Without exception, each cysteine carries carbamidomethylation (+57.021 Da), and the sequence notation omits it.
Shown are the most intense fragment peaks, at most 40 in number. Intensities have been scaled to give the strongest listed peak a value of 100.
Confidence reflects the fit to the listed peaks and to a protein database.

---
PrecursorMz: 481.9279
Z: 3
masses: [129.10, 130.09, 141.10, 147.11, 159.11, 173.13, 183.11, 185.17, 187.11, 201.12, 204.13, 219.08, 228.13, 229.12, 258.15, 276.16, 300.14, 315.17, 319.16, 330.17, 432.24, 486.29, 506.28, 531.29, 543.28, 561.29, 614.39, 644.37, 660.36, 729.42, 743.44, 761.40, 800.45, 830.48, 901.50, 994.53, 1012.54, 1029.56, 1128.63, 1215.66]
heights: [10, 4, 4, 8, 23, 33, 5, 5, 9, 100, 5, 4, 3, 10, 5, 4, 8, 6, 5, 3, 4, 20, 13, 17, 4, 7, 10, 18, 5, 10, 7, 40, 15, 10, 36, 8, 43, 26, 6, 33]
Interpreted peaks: {"147.11": "y1+ +K", "276.16": "y2+ +E", "486.29": "y4+ +PI", "614.39": "y5+ +K", "729.42": "y6+ +D", "800.45": "y7+ +A", "901.50": "y8+ +T", "1029.56": "y9+ +Q", "1128.63": "y10+ +V", "1215.66": "y11+ +S", "229.12": "b2+ +DL", "543.28": "b5+ +SVQ", "129.10": "y1-H2O+", "130.09": "y1-NH3+", "258.15": "y2-H2O+", "1012.54": "y9-NH3+", "506.28": "y9-H2O++", "201.12": "a2+", "159.11": "int. SV-CO", "187.11": "int. SV", "228.13": "int. VQ", "315.17": "int. SVQ"}
Interpretation: DLSVQTADKPIEK
Confidence: 0.99
Modifications: none | Formula: C62H106N16O23 | Monoisotopic mass: 1442.7617 Da | Share of listed intensity explained: 68% | Backbone bonds with an ion: 10 of 12 | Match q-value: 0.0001 | Species: Trichoplusia ni | Observed mass: 1442.762 Da | Order taken from the database: D1-L2, P10-I11

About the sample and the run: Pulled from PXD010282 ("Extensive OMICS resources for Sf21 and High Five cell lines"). The study covers Spodoptera frugiperda and Trichoplusia ni. Sample conditions: strain: High Five; material: cells; extract: tryptic peptides, high pH reversed-phase prefractionated; method: MaxQuant Andromeda peak list, HCD FTMS. Proteins were subjected to digestion with trypsin. Where isotope peaks gave a fragment's charge, it was converted to its singly charged m/z.